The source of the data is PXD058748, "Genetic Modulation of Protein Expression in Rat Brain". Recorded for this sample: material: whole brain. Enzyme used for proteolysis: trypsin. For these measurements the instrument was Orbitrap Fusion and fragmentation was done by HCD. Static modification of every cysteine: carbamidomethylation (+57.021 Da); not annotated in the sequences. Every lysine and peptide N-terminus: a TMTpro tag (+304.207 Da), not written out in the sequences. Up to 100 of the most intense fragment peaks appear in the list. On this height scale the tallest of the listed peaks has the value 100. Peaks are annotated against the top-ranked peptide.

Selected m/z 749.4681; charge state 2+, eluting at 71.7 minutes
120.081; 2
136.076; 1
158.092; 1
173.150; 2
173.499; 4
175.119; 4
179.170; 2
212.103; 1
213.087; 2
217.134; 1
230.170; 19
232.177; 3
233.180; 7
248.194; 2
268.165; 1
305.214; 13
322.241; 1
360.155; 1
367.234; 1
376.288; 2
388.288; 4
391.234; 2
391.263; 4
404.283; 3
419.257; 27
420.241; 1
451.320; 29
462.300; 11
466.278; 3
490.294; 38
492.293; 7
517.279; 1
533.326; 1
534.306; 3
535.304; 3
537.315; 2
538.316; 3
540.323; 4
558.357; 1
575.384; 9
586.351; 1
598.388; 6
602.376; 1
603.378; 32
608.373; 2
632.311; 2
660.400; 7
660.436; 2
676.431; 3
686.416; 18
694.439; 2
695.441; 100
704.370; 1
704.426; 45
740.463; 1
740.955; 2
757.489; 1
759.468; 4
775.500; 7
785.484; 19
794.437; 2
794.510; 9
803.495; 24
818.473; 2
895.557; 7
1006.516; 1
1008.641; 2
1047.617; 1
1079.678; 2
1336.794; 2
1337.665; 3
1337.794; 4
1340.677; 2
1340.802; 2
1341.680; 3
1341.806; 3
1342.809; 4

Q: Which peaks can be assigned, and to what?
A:
451.320 → y1
598.388 → y2
695.441 → y3
794.510 → y4
895.557 → y5
1008.641 → y6
1079.678 → y7
419.257 → b1
490.294 → b2
603.378 → b3
704.426 → b4
803.495 → b5
1047.617 → b7
586.351 → b3-NH3
686.416 → b4-H2O
785.484 → b5-H2O
391.263 → a1
462.300 → a2
575.384 → a3
676.431 → a4
775.500 → a5
740.463 → precursor-H2O++
740.955 → precursor-NH3++
120.081 → imm F
305.214 → intact tag

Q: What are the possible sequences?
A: {"NAITVPFK": "99%"}

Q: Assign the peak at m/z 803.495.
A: mz=803.495; ion=b5; description=the first 5 residues (NAITV), charge 1+

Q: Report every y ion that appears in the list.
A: y1, y2, y3, y4, y5, y6 and y7.